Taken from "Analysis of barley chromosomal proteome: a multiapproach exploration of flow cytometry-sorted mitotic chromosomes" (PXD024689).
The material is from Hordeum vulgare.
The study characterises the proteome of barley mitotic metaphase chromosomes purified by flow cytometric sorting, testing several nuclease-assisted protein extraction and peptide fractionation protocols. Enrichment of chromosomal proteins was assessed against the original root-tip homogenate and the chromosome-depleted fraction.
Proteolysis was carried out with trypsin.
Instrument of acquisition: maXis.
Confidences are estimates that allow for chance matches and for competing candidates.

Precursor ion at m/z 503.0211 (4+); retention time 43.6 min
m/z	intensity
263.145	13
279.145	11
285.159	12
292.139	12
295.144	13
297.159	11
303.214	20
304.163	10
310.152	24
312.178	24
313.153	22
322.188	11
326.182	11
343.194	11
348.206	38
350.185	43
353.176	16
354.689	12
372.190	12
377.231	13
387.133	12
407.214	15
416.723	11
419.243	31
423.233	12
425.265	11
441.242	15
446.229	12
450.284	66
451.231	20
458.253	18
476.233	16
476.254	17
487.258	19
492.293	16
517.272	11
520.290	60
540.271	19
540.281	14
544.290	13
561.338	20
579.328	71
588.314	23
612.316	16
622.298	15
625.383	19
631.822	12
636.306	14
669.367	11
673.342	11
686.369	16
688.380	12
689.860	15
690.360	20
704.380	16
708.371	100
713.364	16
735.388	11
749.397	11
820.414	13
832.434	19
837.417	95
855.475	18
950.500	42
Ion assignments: y2 (303.214) | y3 (450.284) | y4 (579.328) | y5 (708.371) | y5^2 (354.689) | y6 (837.417) | y7 (950.500) | y10^2 (631.822) | b16^3 (612.316) | y5-H2O (690.360) | y11-H2O^2 (673.342) | int(PSQ-H2O) (295.144) | int(HAT) (310.152) | int(PSQ) (313.153) | int(LHA) (322.188) | int(PLH) (348.206) | int(PLHA) (419.243) | int(PLHAT) (520.290)
Hits:
1. NLPLHATPSQLEEEFKR: 99%
Mods: none | Error: +8.7 ppm | Bonds covered: 8 of 16 | Stretches of unproven order: N1-T7, P8-Q10